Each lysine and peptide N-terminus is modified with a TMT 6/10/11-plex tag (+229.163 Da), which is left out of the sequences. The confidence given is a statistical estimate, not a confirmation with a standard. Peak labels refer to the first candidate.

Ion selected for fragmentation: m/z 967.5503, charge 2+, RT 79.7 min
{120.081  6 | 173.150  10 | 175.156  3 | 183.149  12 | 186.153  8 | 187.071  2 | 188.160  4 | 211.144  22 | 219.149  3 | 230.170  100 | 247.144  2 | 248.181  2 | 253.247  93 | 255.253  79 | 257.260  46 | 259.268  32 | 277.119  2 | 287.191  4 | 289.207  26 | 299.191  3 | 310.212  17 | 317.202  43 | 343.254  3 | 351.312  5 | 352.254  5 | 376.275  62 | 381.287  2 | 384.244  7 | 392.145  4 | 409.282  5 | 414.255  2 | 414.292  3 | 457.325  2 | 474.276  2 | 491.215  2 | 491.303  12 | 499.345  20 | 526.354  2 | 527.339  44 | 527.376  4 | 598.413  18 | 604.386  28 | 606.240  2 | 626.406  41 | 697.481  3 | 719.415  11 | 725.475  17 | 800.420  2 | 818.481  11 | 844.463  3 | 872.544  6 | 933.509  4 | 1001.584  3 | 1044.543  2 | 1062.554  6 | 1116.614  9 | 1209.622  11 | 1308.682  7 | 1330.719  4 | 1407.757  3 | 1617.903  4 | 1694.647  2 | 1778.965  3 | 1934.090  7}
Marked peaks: y1+ at 376.28, y2+ at 491.30, y3+ at 604.39, y4+ at 719.42, y5+ at 818.48, y6+ at 933.51, y7+ at 1062.55, y8+ at 1209.62, y9+ at 1308.68, y10+ at 1407.76, y12+ at 1617.90, b1+ at 317.20, b2+ at 414.26, b3+ at 527.34, b4+ at 626.41, b5+ at 725.48, b6+ at 872.54, b7+ at 1001.58, b8+ at 1116.61, b10+ at 1330.72, y2-NH3+ at 474.28, y7-H2O+ at 1044.54, a1+ at 289.21, a3+ at 499.35, a4+ at 598.41, a5+ at 697.48, parent+ at 1934.09, int. PL-CO at 183.15, int. PL at 211.14, int. VF-CO at 219.15, int. VF at 247.14, int. FE at 277.12, int. PLV at 310.21, int. FED at 392.15, int. PLVV at 409.28, int. VFED at 491.22, imm(F) at 120.08, whole tag at 230.17
Peptide candidates: {"SPLVVFEDVDLDK": "almost certain"}
PTMs: only the fixed ones
Error: +2.4 ppm
Backbone bonds with an ion: 12 of 12
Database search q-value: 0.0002
Observed mass: 1933.086 Da

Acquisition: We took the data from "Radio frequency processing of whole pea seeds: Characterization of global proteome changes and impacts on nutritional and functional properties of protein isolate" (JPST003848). Organism of origin: Lathyrus oleraceus subsp. oleraceus. For digestion, trypsin was used. Instrument | Q Exactive.